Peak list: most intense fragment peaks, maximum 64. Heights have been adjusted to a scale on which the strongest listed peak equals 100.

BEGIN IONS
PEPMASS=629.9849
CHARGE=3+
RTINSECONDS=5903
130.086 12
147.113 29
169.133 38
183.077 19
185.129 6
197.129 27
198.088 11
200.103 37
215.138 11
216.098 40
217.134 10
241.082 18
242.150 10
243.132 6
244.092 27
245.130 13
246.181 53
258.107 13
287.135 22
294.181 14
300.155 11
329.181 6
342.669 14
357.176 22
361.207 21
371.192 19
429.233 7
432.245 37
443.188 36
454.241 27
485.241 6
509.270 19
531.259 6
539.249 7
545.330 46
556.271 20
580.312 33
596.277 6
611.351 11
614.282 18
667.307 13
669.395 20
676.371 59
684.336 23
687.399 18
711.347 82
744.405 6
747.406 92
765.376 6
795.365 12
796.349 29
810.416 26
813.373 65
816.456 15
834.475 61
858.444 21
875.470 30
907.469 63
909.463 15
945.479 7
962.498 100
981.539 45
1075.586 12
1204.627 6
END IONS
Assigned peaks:
130.09,y(1)-NH3
147.11,y(1)
183.08,b(2)-NH3
185.13,int. LA
198.09,int. SQ-H2O
200.10,b(2)
215.14,int. EL-CO
216.10,int. SQ
242.15,int. LQ
243.13,int. EL
244.09,int. NE
245.13,int. ML
246.18,y(2)
258.11,int. QE
287.14,int. SQA
300.16,int. LAD
329.18,int. ISQ
357.18,int. NEL
361.21,y(3)
371.19,int. ELQ
429.23,y(8)-H2O 2+
432.25,y(4)
443.19,b(4)
539.25,b(5)-NH3
545.33,y(5)
556.27,b(5)
667.31,b(6)-NH3
676.37,y(6)
684.34,b(6)
747.41,y(7)
795.37,b(7)-H2O
796.35,b(7)-NH3
813.37,b(7)
858.44,y(8)-NH3
875.47,y(8)
945.48,y(9)-NH3
962.50,y(9)
1075.59,y(10)
1204.63,y(11)
Matches:
  AQNELQEISQAMLADVK: 99%
Modifications: none | Formula: C79H134N22O29S | Mass error: -4.2 ppm | Matched intensity: 63% | Cleavages seen: 14 of 16 | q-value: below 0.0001 | Protein match: Toxic anion resistance family protein (Pden_2951, A1B691) | Protein positions: 73-89
Looks chimeric with: KGTLSLSFFPVMAGSAFK, charge 3, m/z 630.01; its peaks: y(2) 294.18, y(5) 509.27, y(6) 580.31, b(7) 687.40, y(7) 711.35, y(8) 810.42, b(8) 834.48, y(9) 907.47, b(9) 981.54

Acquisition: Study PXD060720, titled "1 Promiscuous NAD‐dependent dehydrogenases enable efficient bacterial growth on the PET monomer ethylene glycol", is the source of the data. The origin of the sample is Paracoccus denitrificans SD1. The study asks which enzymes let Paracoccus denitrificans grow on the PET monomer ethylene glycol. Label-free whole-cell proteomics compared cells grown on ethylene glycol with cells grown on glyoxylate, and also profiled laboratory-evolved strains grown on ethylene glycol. The proteins were cleaved with trypsin. Peptides were fragmented with HCD and the spectra were recorded on Orbitrap Exploris 480.